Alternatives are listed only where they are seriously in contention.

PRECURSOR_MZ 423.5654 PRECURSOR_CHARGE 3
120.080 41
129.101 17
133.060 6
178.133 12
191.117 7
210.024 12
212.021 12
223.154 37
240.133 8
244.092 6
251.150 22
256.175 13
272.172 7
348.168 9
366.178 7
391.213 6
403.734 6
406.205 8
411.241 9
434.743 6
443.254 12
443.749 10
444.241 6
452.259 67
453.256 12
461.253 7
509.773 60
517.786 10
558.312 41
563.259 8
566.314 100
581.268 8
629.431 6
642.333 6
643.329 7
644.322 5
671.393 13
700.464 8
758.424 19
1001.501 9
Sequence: HLIGHSLGAHVAG
Conf.: fairly confident
Other possibilities: HLDQSIFRRP - doubtful
Modified residues: none; Molecular formula: C56H89N19O15; Calculated monoisotopic mass: 1267.6786 Da; Measured neutral mass: 1267.674 Da
Ions assigned for the first candidate:
120.080 41 none
129.101 17 none
133.060 6 none
178.133 12 none
191.117 7 none
210.024 12 none
212.021 12 none
223.154 37 a2
240.133 8 none
244.092 6 none
251.150 22 b2
256.175 13 none
272.172 7 none
348.168 9 none
366.178 7 none
391.213 6 none
403.734 6 none
406.205 8 none
411.241 9 none
434.743 6 b9-H2O^2
443.254 12 none
443.749 10 b9^2
444.241 6 none
452.259 67 none
453.256 12 none
461.253 7 none
509.773 60 y11^2
517.786 10 none
558.312 41 b5
563.259 8 none
566.314 100 y12^2
581.268 8 none
629.431 6 none
642.333 6 none
643.329 7 none
644.322 5 none
671.393 13 none
700.464 8 none
758.424 19 b7
1001.501 9 none

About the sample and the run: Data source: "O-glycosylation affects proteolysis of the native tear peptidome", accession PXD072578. Sample: Homo sapiens. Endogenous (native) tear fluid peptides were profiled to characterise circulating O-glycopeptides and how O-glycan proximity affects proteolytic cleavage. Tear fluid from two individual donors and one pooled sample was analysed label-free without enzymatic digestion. The sample: material: tear fluid; extract: endogenous peptides (10 kDa filtrate). Was there a digestion step? No, the peptides were measured without protease treatment. Instrument and fragmentation method: Orbitrap Eclipse, HCD.